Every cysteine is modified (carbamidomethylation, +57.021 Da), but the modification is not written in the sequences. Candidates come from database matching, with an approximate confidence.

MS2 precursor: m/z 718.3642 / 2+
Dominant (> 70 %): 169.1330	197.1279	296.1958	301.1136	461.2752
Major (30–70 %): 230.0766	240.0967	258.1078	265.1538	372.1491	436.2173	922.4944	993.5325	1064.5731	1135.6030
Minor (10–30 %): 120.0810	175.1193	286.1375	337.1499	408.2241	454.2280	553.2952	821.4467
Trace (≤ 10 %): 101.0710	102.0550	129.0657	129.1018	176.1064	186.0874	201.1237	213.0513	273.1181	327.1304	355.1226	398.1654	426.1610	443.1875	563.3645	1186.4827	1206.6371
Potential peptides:
- DNAAAATEEFIKR [99%]
PTMs: none
Precursor mass error: +2.5 ppm
Intensity explained: 46%
Cleavages seen: 8 of 12
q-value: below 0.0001
Assignments: b(3) (301.1136), y(8) (993.5325), y(9) (1064.5731), b(2) (230.0766), y(7) (922.4944), y(10) (1135.6030), b(4) (372.1491), Imm-F (120.0810), y(1) (175.1193), y(6) (821.4467), b(5)-NH3 (426.1610), y(4) (563.3645), internal NA (186.0874), y(11) (1206.6371), b(2)-NH3 (213.0513), Imm-E (102.0550), a(3) (273.1181), b(4)-NH3 (355.1226), b(5) (443.1875)

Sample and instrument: Species listed for the study: Macaca mulatta and Rattus norvegicus. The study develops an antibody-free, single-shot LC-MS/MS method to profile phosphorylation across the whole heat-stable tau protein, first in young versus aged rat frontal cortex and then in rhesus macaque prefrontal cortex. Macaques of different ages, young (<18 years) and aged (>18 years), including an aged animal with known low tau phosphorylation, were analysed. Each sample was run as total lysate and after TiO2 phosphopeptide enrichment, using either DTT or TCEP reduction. The sample: material: dorsolateral prefrontal cortex; time: 19.5 years of age; age group: aged, low tau phosphorylation; extract: heat-stable fraction, total lysate (unenriched). Enzyme: trypsin. Instrument | Q Exactive.